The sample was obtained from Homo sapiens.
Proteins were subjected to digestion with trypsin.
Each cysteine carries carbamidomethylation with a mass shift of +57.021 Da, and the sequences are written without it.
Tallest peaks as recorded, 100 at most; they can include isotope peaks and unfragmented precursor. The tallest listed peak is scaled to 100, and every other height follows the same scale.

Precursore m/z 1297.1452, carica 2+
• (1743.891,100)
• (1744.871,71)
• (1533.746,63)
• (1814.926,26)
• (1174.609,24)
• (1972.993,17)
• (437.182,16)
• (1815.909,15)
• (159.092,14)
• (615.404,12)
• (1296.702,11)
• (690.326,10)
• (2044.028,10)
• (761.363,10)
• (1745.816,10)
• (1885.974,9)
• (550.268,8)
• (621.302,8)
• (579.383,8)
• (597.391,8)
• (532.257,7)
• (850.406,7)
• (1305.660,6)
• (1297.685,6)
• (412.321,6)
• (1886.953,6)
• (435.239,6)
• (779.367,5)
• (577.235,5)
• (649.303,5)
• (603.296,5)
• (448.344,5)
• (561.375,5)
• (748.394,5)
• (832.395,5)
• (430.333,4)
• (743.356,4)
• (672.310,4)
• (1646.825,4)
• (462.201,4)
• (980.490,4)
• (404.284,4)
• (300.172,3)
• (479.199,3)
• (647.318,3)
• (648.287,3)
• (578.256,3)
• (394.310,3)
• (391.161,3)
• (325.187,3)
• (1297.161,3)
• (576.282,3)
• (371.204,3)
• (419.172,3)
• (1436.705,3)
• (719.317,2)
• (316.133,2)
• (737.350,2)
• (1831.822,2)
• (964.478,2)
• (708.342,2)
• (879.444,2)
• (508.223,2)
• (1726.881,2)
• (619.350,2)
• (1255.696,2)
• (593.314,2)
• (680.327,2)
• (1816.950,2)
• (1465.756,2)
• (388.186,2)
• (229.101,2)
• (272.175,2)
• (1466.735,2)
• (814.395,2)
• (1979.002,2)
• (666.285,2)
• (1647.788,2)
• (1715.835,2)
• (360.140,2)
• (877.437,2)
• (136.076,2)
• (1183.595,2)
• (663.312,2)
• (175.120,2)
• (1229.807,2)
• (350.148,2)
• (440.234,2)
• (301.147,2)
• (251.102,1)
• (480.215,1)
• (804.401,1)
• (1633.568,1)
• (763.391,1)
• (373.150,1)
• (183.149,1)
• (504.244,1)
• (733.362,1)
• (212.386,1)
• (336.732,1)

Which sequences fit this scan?
1. SYWLASAAPLPMMPLSEEAIRPY | 99%

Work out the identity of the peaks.
y15 = 1743.891; y13 = 1533.746; y16 = 1814.926; y10 = 1174.609; y18 = 1972.993; b3 = 437.182; immonium W = 159.092; b6-18 = 690.326; y19 = 2044.028; b7-18 = 761.363; y17 = 1885.974; b4 = 550.268; b5 = 621.302; b4-18 = 532.257; b8 = 850.406; y11 = 1305.660; y3 = 435.239; b7 = 779.367; b5-18 = 603.296; y6 = 748.394; b8-18 = 832.395; y14 = 1646.825; int WL = 300.172; b3-18 = 419.172; y12 = 1436.705; y8 = 964.478; b6 = 708.342; y15-17 = 1726.881; y5 = 619.350; int PM = 229.101; int WL-28 = 272.175; int PMM = 360.140; y7 = 877.437; immonium Y = 136.076; int YW = 350.148; b2 = 251.102

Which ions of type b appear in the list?
b2, b3, b4, b5, b6, b7 and b8.